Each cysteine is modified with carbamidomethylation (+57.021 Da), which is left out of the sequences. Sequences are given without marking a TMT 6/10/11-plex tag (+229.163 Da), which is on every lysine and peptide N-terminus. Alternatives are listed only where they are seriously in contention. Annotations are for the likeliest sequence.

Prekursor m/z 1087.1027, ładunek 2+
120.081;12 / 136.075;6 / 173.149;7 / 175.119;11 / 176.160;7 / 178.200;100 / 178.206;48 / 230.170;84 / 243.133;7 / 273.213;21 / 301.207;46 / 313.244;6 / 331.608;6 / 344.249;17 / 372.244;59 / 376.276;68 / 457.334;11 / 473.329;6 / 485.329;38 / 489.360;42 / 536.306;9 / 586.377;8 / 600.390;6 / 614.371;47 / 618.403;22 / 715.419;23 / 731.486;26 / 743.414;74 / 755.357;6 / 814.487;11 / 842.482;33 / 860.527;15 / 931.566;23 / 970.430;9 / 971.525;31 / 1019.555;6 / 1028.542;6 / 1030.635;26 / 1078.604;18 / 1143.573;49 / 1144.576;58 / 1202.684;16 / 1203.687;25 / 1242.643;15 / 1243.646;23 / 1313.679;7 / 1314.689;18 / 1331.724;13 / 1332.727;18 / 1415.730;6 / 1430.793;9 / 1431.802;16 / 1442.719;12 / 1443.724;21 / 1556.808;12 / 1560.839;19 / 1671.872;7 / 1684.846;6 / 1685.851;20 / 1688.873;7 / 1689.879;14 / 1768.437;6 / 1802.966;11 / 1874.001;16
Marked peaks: 376.28 y_1 +K, 489.36 y_2 +L, 618.40 y_3 +E, 731.49 y_4 +L, 860.53 y_5 +E, 931.57 y_6 +A, 1030.64 y_7 +V, 1202.68 y_9 +GD, 1331.72 y_10 +E, 1430.79 y_11 +V, 1688.87 y_13 +EE, 301.21 b_1 +A, 372.24 b_2 +A, 485.33 b_3 +L, 614.37 b_4 +E, 743.41 b_5 +E, 842.48 b_6 +V, 971.53 b_7 +E, 1028.54 b_8 +G, 1143.57 b_9 +D, 1242.64 b_10 +V, 1313.68 b_11 +A, 1442.72 b_12 +E, 1684.85 b_14 +LE, 600.39 y_3-H2O, 1314.69 y_10-NH3, 273.21 a_1, 344.25 a_2, 457.33 a_3, 586.38 a_4, 715.42 a_5, 814.49 a_6, 243.13 internal LE, 230.17 whole tag, 1144.58 b_9 M+1, 1243.65 b_10 M+1, 1332.73 y_10 M+1, 1443.72 b_12 M+1
Best candidate: AALEEVEGDVAELELK (confidence 99%)
Modified residues: only the fixed ones
Matched intensity: 71%
Bond coverage: 15 of 15
Measured neutral mass: 2172.191 Da
Residues the ladder does not order: none

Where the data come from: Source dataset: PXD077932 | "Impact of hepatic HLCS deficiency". The sample is from Mus musculus. The sample: run type: fraction series; material: liver; genotype: Hlcs floxed; time: 24 h fasted; tmt mix: eGFP-injected control and iCre-injected Hlcs liver knockout; fraction: 19. Enzymatic digestion was performed using trypsin. Note that the data were acquired on Orbitrap Fusion Lumos with HCD fragmentation.